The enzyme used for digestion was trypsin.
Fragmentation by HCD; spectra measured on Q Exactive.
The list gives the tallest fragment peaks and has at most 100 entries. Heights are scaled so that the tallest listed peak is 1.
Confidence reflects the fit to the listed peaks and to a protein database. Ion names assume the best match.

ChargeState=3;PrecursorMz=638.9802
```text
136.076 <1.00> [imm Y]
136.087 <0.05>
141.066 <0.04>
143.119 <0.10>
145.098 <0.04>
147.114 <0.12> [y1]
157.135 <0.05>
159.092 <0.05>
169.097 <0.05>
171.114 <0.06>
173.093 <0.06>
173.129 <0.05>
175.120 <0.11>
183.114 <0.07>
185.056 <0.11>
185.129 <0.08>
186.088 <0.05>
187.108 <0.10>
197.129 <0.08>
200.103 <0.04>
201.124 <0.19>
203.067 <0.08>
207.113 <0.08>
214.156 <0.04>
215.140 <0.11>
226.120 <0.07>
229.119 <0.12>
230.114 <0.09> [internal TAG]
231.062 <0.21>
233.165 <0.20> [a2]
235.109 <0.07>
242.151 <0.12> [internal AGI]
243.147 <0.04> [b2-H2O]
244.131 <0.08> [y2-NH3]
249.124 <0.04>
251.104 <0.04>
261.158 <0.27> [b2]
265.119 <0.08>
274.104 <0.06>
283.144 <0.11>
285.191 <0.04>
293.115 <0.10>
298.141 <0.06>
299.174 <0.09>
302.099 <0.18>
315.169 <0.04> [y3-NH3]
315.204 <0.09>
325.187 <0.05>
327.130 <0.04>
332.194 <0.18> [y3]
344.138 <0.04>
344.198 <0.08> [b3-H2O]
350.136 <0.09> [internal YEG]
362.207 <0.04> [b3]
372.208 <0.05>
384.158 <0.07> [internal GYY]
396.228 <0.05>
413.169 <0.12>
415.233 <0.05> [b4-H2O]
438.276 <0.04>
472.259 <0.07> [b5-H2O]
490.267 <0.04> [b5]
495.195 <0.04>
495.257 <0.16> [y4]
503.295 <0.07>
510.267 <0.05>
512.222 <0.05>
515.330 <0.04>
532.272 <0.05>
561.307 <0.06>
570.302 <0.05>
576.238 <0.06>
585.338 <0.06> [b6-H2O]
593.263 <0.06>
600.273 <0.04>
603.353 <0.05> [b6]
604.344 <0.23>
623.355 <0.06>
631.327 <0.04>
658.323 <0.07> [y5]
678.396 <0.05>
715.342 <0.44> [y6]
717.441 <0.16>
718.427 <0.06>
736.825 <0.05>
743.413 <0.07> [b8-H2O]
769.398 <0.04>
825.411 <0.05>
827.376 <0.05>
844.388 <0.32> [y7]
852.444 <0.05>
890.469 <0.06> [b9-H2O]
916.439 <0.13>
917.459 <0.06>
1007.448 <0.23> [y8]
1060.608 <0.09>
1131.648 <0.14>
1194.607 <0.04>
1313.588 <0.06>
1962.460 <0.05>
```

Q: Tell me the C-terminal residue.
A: The residue is lysine (K).

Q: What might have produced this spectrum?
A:
  LFTAGIASFYEGYYANK: 99%

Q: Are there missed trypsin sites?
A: The peptide contains none.

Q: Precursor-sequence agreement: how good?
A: theoretical_mz=638.9806; error=-0.6 ppm.